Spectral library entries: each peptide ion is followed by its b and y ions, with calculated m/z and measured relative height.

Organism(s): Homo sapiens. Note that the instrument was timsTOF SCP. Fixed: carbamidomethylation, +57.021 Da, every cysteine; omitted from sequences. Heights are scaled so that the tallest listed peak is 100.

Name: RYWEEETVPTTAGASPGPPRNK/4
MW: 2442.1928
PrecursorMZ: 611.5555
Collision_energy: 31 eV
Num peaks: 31
253.629 34 b3++
318.150 25 b4++
334.696 24 y6++
383.222 31 y7++
426.738 23 y8++
447.193 29 b6++
490.767 28 y10++
497.717 22 b7++
506.251 42 b3
514.310 22 y4
526.286 20 y11++
576.810 29 y12++
611.362 17 y5
627.333 35 y13++
635.294 14 b4
668.384 18 y6
675.860 100 y14++
725.394 12 y15++
764.336 24 b5
765.437 37 y7
775.918 20 y16++
840.439 2 y17++
852.469 26 y8
893.379 19 b6
923.506 2 y9
969.482 3 y19++
980.527 6 y10
994.427 17 b7
1051.564 10 y11
1093.495 16 b8
1152.612 9 y12

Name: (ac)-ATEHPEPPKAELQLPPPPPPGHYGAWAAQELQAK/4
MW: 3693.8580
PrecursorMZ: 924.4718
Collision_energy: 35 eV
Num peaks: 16
344.145 50 b3
346.208 54 y3
481.204 55 b4
671.836 47 b12++
707.299 23 b6
716.394 42 y6
735.865 27 b13++
792.407 100 b14++
840.933 49 b15++
858.468 36 y8
862.431 53 y16++
959.484 38 y18++
1008.010 59 y19++
1044.547 57 y9
1056.537 44 y20++
1333.690 60 y25++

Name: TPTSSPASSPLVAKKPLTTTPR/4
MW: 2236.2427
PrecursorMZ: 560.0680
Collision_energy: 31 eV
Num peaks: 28
300.155 21 b3
373.219 31 y3
387.187 36 b4
393.229 89 y7++
457.277 54 y8++
474.219 67 b5
474.267 53 y4
521.324 53 y9++
556.843 48 y10++
571.272 43 b6
575.315 41 y5
606.377 71 y11++
642.309 47 b7
662.919 37 y12++
688.399 19 y6
711.446 100 y13++
729.341 33 b8
785.452 43 y7
798.478 28 y15++
816.373 35 b9
833.996 48 y16++
882.499 55 b18++
882.523 66 y17++
913.547 28 y8
926.039 30 y18++
1041.641 41 y9
1112.679 29 y10
1211.747 27 y11

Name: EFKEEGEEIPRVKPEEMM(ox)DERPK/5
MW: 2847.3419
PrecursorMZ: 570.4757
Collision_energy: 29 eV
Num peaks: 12
244.166 70 y2
400.267 71 y3
461.710 99 y7++
526.231 50 y8++
529.309 42 y4
534.256 100 b4
639.279 29 y10++
644.336 31 y5
672.825 18 b11++
786.407 39 b13++
791.372 4 y6
978.405 18 b8

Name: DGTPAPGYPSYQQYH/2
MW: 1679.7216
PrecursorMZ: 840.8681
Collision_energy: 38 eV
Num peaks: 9
274.103 75 b3
442.193 100 b5
447.199 56 y3
596.267 40 b7
759.331 23 b8
825.353 47 y6
922.405 91 y7
1085.469 51 y8
1239.543 49 y10

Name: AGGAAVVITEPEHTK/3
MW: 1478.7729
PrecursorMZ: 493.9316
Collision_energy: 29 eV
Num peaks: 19
248.160 13 y2
257.124 38 b4
306.161 8 y5++
328.162 34 b5
385.219 21 y3
427.230 22 b6
477.748 29 y8++
514.262 22 y4
526.298 47 b7
527.282 26 y9++
611.315 100 y5
612.335 11 y11++
639.382 23 b8
740.357 32 y6
740.430 21 b9
841.405 50 y7
954.489 32 y8
1053.557 21 y9
1223.663 5 y11

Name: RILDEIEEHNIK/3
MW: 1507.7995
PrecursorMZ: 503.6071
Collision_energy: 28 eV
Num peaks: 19
270.192 13 b2
320.674 26 y5++
374.240 30 y3
383.277 41 b3
385.196 12 y6++
441.738 8 y7++
498.303 47 b4
506.259 21 y8++
511.299 17 y4
568.291 30 b9++
625.312 25 b10++
627.346 100 b5
640.341 28 y5
681.854 28 b11++
740.430 7 b6
769.384 40 y6
869.473 7 b7
882.468 17 y7
998.515 17 b8

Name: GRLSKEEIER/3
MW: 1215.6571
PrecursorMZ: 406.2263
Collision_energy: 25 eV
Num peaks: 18
214.130 12 b2
304.162 29 y2
327.214 6 b3
336.195 26 b6++
400.717 10 b7++
402.217 23 y6++
414.246 88 b4
417.246 100 y3
445.733 16 y7++
502.275 15 y8++
521.780 13 b9++
542.341 67 b5
546.288 76 y4
580.325 10 y9++
671.383 8 b6
675.331 54 y5
800.426 8 b7
803.426 8 y6

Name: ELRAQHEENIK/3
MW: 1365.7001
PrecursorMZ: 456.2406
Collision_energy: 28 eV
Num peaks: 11
385.196 100 y6++
432.720 66 b7++
470.272 48 b4
497.241 75 b8++
503.282 34 y4
554.263 78 b9++
598.331 49 b5
610.805 66 b10++
619.336 68 y10++
632.325 16 y5
735.390 49 b6

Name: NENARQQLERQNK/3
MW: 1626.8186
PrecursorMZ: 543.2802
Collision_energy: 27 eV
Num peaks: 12
244.093 67 b2
273.161 89 y4++
545.315 42 y4
585.274 8 b5
600.334 35 y9++
635.852 98 y10++
674.358 69 y5
684.342 55 b11++
692.874 68 y11++
713.333 55 b6
757.395 100 y12++
787.442 42 y6

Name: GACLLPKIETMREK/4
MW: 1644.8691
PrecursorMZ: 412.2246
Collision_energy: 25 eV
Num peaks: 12
289.096 47 b3
432.257 32 y3
453.739 46 y7++
517.787 60 y8++
563.297 26 y4
566.313 100 y9++
622.855 63 y10++
664.345 36 y5
679.397 63 y11++
793.387 38 y6
906.471 14 y7
1034.566 26 y8